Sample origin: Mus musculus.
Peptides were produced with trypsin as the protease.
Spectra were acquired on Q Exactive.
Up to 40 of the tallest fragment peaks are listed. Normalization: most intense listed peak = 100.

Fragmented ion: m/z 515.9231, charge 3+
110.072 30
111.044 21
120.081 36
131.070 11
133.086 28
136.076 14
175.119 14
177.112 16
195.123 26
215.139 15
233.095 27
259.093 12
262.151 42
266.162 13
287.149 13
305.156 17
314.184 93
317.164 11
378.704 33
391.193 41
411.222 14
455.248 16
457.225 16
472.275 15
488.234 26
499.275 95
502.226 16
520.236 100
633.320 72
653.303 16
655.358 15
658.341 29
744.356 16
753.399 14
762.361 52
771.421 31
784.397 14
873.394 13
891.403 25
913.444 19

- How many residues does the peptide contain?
  12 amino acid residues.

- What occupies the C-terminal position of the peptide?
  Arginine, written R.

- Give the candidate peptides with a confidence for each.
  HKEFLEELEESR
Confidence: near certain, 99%

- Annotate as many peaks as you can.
  175.119 (y1) | 262.151 (y2) | 391.193 (y3) | 520.236 (y4) | 633.320 (y5) | 317.164 (y5 2+) | 762.361 (y6) | 891.403 (y7) | 266.162 (b2) | 655.358 (b5) | 784.397 (b6) | 913.444 (b7) | 457.225 (b7 2+) | 502.226 (y4-H2O) | 744.356 (y6-H2O) | 873.394 (y7-H2O) | 259.093 (internal EE) | 110.072 (imm H) | 120.081 (imm F)

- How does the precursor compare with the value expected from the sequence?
  The m/z should be 515.9230 in theory, so the error is +0.2 ppm.

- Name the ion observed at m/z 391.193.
  The peak at m/z 391.193 is y3: the last 3 residues (ESR), charge 1+.